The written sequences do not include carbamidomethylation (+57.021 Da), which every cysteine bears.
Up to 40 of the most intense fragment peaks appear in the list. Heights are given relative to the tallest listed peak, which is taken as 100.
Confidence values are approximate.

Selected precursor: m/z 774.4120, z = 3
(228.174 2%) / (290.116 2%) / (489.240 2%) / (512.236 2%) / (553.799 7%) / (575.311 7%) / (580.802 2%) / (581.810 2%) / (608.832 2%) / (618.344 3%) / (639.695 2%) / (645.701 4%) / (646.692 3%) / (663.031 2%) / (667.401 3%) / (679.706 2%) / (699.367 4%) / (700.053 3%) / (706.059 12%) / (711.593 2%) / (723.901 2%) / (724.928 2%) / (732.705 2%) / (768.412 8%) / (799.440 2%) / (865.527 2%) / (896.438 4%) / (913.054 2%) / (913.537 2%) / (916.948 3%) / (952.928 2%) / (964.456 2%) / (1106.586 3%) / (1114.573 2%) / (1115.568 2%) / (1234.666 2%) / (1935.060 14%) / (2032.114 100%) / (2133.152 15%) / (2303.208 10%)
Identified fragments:
575.311 → y5
896.438 → y8 +SSF
1106.586 → y10 +PL
553.799 → y10(2+)
1234.666 → y11 +K
1935.060 → y17
2032.114 → y18 +P
2133.152 → y19 +T
290.116 → b3 +GMT
608.832 → y11-H2O(2+)
768.412 → precursor-H2O(3+)
699.367 → internal PPDYLL
Putative peptide: GMTPPDYLLVKPLSSFAESLR
Confidence in the match: 0.90
Not ruled out: none in contention
Modified residues: none | Calculated mass: 2320.2137 Da | Explained intensity: 67% | Bond coverage: 7 of 20 | Protein: non-specific protein-tyrosine kinase (CCNA_00163, A0A0H3C4L4) | Protein's organism: Caulobacter vibrioides | Order taken from the database: G1-M2, P5-V10, P12-L13, S14-F16, A17-R21

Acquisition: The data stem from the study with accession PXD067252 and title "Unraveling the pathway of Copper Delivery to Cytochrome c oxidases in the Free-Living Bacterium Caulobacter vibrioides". The sample was sourced from Caulobacter vibrioides NA1000. Sample conditions: strain: NA1000; material: whole cells. The protein sample was treated with trypsin for digestion. Run on timsTOF Pro.